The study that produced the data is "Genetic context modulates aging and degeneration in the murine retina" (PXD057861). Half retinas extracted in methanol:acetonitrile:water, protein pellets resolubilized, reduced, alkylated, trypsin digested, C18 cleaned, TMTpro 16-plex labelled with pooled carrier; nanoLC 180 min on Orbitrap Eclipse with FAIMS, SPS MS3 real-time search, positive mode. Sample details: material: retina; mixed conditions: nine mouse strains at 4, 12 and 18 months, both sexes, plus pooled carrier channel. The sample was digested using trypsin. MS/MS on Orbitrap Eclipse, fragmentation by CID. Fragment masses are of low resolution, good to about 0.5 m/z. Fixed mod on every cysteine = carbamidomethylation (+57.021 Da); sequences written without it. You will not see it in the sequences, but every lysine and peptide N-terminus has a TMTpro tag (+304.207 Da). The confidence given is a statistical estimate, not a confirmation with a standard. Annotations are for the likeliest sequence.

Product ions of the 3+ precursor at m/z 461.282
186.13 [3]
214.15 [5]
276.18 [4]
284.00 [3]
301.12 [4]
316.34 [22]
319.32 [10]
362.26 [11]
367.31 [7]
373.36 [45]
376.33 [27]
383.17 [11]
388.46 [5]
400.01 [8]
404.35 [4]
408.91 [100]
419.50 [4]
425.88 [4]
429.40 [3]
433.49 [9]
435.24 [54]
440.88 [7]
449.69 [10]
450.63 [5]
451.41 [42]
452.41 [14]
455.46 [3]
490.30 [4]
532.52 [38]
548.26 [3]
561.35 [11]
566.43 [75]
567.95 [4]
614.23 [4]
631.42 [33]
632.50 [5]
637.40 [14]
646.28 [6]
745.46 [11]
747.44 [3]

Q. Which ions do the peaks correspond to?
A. y1+ +K at 451.41 | y2+ +D at 566.43 | y3+ +A at 637.40 | y3++ at 319.32 | y5++ +VN at 425.88 | b1+ +V at 404.35 | b3+ +GA at 532.52 | b4+ +V at 631.42 | b4++ at 316.34 | b5+ +N at 745.46 | b5++ at 373.36 | b6++ +A at 408.91 | a1+ or y4++ at 376.33 | a2+ or y1-H2O+ at 433.49 | y1+ isotope at 452.41 | b4+ isotope at 632.50

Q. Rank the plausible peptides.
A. VGAVNADK
Reliability: 0.99
Could also be: none in contention

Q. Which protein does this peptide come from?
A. Protein disulfide-isomerase A6 (Pdia6, Q922R8), residues 78 to 85.

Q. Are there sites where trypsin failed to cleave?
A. Missed cleavages: none.